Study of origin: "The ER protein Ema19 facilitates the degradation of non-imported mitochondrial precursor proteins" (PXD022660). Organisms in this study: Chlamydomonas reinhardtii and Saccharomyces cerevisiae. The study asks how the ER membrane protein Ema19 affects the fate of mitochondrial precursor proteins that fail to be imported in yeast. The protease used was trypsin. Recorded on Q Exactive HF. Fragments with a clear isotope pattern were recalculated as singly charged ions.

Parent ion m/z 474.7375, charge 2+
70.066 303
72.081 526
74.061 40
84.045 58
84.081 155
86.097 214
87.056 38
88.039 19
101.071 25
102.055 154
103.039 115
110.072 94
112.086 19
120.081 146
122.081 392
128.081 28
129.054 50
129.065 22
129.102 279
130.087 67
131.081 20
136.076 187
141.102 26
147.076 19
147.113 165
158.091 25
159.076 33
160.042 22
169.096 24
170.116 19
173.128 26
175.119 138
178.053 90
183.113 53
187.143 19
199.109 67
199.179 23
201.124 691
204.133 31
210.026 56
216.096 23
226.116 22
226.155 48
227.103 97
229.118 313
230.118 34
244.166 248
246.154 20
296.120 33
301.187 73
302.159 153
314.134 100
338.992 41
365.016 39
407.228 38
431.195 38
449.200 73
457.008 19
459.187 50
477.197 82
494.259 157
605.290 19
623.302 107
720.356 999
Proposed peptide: VEPESYPK - 99%
Modifications: none; Elemental formula: C43H65N9O15; Calculated mass: 947.4600 Da; Error: +0.5 ppm; Backbone bonds with an ion: 6 of 7; Order not fixed by the main ion series: V1-E2
Annotated peaks: {"immonium P": 70.066, "immonium V": 72.081, "immonium E-H2O": 84.045, "immonium K-NH3": 84.081, "immonium E": 102.055, "y1-H2O": 129.102, "y1-NH3": 130.087, "immonium Y": 136.076, "y1": 147.113, "internal-EP-CO": 199.109, "a2": 201.124, "y2-H2O": 226.155, "internal-EP": 227.103, "b2": 229.118, "y2": 244.166, "internal-PES": 314.134, "y3": 407.228, "internal-PESY": 477.197, "y4": 494.259, "y5-H2O": 605.290, "y5": 623.302, "y6": 720.356}